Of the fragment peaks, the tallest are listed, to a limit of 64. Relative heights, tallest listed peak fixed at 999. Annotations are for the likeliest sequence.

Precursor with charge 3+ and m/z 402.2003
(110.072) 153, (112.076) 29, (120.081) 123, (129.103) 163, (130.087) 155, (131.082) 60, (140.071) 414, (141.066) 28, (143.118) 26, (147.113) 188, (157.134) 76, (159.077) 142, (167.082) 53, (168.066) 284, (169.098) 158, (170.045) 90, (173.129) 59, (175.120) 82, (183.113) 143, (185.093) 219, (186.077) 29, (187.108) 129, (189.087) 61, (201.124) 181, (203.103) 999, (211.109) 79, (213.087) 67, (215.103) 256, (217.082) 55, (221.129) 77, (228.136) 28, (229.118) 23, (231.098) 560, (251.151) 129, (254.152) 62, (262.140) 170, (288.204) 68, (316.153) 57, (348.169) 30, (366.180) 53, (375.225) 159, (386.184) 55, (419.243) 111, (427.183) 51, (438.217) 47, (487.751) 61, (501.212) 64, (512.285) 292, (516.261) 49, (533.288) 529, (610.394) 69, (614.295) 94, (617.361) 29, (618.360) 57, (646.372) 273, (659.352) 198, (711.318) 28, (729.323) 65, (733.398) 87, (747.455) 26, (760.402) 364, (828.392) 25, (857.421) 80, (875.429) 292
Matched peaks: {"110.072": "imm H", "120.081": "imm F", "129.103": "y1-H2O", "130.087": "y1-NH3", "147.113": "y1", "187.108": "internal VD-CO", "189.087": "internal DT-CO", "201.124": "internal EV-CO", "203.103": "a2", "211.109": "internal EV-H2O", "213.087": "b2-H2O", "215.103": "internal VD", "217.082": "internal DT", "229.118": "internal EV", "231.098": "b2", "251.151": "internal HL", "262.140": "y2", "316.153": "internal VDT", "366.180": "internal HLD", "375.225": "y3", "386.184": "internal TFH", "427.183": "b4-H2O", "438.217": "y7++", "487.751": "y8++", "501.212": "internal DTFH", "512.285": "y4", "659.352": "y5", "760.402": "y6", "857.421": "y7-H2O", "875.429": "y7"}
Candidate peptides: {"TEVDTFHLDK": "almost certain"}
Monoisotopic mass: 1203.5772 Da; Explained intensity: 59%; From protein: Protein Z-dependent protease inhibitor (SERPINA10, Q9UK55); Observed mass: 1203.579 Da

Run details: Sample source (organism): Homo sapiens. The technique used to fragment the peptides was HCD.